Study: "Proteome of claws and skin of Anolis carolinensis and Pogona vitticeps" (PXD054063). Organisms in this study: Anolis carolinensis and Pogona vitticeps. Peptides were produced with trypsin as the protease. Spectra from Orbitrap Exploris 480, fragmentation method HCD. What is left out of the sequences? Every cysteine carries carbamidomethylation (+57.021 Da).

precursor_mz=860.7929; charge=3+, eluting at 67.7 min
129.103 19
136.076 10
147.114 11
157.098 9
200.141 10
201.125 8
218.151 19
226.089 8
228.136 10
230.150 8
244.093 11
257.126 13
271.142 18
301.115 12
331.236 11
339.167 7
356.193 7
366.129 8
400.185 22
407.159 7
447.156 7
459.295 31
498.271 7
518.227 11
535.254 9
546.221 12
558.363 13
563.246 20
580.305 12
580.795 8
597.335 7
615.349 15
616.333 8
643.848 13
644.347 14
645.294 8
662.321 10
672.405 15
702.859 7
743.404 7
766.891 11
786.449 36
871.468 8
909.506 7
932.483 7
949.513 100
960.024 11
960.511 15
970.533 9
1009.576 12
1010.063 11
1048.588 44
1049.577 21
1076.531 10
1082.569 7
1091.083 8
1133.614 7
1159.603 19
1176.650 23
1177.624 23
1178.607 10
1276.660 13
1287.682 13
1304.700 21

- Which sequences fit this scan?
  VGNEYVTKGQTVQQVYNNVGALAK
How sure: 99%

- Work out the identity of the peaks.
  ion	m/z
a2	129.103
immonium Y	136.076
y1	147.114
b2	157.098
y2-H2O	200.141
y2-NH3	201.125
y2	218.151
int VQ	228.136
y5++	230.150
int NE	244.093
int QQ	257.126
b3	271.142
int GNE	301.115
y3	331.236
int VQQ	356.193
b4	400.185
int NEY	407.159
y5	459.295
a5	535.254
b5-NH3	546.221
y6	558.363
b5	563.246
y11-NH3++	580.305
y12-NH3++	644.347
b6-NH3	645.294
b6	662.321
y7	672.405
b13++	702.859
b14++	766.891
y8	786.449
y17++	909.506
y9-NH3	932.483
y9	949.513
y18++	960.024
y10	1048.588
b10	1076.531
y20-NH3++	1082.569
y20++	1091.083
y11-NH3	1159.603
y11	1176.650
b12	1276.660
y12-NH3	1287.682
y12	1304.700